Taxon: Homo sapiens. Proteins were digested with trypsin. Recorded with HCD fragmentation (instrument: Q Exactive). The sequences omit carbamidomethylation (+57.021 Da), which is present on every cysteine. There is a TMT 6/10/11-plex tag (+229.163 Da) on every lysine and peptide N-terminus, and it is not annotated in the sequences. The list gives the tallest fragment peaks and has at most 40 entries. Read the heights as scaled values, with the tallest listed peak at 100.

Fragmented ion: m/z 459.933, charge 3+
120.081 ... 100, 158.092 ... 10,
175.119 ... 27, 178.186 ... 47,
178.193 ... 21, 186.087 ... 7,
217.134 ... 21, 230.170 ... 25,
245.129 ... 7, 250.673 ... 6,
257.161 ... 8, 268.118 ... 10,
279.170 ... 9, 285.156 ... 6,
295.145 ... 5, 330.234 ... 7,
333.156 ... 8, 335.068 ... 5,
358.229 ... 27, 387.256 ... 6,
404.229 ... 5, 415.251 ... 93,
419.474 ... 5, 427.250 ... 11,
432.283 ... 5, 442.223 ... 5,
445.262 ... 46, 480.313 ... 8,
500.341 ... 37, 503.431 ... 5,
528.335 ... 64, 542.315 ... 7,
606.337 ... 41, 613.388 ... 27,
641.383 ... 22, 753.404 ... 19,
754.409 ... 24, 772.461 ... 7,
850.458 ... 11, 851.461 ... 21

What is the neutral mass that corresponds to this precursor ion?
1376.777 Da [(m/z − 1.00728) × 3].

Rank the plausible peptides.
- QGIPFFGQVR - very strong, 99%

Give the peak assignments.
- Imm-F, 120.081
- y1-NH3, 158.092
- y1, 175.119
- internal-GQ, 186.087
- internal-PF-CO, 217.134
- whole tag, 230.170
- internal-PF, 245.129
- y2-NH3, 257.161
- internal-GQV, 285.156
- internal-FF, 295.145
- a1, 330.234
- internal-FGQ, 333.156
- b1, 358.229
- a2, 387.256
- b2, 415.251
- a3, 500.341
- b3, 528.335
- y5, 606.337
- y6, 753.404
- b5, 772.461
- y7, 850.458

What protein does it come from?
Alpha-2-macroglobulin (A2M, P01023), residues 361 to 370.

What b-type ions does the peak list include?
b1, b2, b3 and b5.

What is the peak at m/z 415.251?
mz=415.251; ion=b2; description=the first 2 residues (QG), charge 1+

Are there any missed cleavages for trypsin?
None were missed.